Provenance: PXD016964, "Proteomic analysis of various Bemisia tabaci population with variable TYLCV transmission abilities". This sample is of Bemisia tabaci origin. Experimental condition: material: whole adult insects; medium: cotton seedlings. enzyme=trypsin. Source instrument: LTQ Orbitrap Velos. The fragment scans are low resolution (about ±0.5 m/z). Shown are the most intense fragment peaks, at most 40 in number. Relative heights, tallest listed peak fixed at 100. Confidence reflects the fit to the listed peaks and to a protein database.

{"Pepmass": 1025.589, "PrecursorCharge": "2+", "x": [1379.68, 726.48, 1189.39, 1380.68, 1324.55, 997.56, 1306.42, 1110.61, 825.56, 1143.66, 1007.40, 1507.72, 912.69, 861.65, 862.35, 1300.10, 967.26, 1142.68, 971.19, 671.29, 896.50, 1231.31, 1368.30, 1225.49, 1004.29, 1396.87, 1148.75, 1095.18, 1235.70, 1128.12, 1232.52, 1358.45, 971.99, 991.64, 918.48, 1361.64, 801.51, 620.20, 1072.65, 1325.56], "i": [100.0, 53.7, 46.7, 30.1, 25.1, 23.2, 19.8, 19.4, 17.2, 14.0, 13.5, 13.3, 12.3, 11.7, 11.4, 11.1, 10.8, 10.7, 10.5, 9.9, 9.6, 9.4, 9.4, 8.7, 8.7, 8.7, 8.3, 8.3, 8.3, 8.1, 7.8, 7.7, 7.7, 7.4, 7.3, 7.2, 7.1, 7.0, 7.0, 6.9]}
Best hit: GDASVLQPTALTAVPLILDR
Match confidence: very likely
Chemical formula: C91H156N24O29
Calculated monoisotopic mass: 2049.1470 Da
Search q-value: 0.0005
Organism: Bemisia tabaci
Observed mass: 2049.163 Da
Residues whose order the peaks leave open: G1-L6, P8-A10, P15-R20
Fragment annotation:
mz,ion
671.29,b_7
726.48,y_6
825.56,y_7
896.50,y_8
997.56,y_9
1110.61,y_10
1225.49,b_13
1324.55,b_14
1325.56,b_14 iso1
1361.64,y_13-H2O
1379.68,y_13
1380.68,y_13 iso1
1507.72,y_14